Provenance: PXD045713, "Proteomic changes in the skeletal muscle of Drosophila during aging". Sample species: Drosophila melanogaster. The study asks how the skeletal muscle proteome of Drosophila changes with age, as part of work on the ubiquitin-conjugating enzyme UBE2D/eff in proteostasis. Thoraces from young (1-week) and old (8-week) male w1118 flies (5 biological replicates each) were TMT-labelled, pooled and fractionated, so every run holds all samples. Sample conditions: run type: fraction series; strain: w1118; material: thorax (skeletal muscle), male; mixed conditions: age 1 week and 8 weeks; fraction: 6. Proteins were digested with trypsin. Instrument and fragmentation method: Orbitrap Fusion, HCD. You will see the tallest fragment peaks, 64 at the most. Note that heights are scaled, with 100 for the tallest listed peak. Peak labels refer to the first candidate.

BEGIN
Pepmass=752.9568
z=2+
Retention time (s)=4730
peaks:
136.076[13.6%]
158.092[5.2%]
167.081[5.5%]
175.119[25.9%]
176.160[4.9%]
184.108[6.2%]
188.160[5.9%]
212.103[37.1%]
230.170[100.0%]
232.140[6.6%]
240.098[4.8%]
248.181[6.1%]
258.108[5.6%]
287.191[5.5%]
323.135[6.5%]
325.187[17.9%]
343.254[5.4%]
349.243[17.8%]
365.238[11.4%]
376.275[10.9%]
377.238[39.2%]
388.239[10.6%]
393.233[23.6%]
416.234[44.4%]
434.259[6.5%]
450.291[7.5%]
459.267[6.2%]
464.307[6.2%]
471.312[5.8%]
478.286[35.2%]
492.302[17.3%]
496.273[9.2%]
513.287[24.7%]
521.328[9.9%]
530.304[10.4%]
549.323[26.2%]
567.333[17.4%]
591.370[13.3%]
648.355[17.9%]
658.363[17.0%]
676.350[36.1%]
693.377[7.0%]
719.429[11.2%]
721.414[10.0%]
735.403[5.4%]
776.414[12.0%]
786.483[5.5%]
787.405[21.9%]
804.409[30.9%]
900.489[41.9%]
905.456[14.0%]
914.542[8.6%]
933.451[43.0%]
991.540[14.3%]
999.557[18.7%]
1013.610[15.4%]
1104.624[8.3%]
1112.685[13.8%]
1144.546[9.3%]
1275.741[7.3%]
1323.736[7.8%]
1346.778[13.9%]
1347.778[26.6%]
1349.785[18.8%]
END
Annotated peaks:
136.076: imm. Y
158.092: y(1)-NH3
175.119: y(1)
230.170: whole tag
365.238: a(1)
393.233: b(1)
464.307: a(2)
492.302: b(2)
591.370: b(3)
719.429: b(4)
786.483: y(7)
914.542: y(8)
991.540: b(7)
1013.610: y(9)
1104.624: b(8)
1112.685: y(10)
Leading candidate: [+229.1629]-YVVQTNGLLIR
Conf.: secure
Cleavages seen: 7 of 10
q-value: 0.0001
Order not fixed by the main ion series: T5-G7
Further peaks fit a co-eluting peptide: [+229.1629]-GEPYQEPNLVLEQANLGR (3+), giving y(2) 232.140, b(2) 416.234, y(4) 459.267, b(3) 513.287, y(5) 530.304, y(6) 658.363, b(4) 676.350, y(7) 787.405, b(5) 804.409, y(8) 900.489, b(6) 933.451, y(9) 999.557, b(8) 1144.546, y(12) 1323.736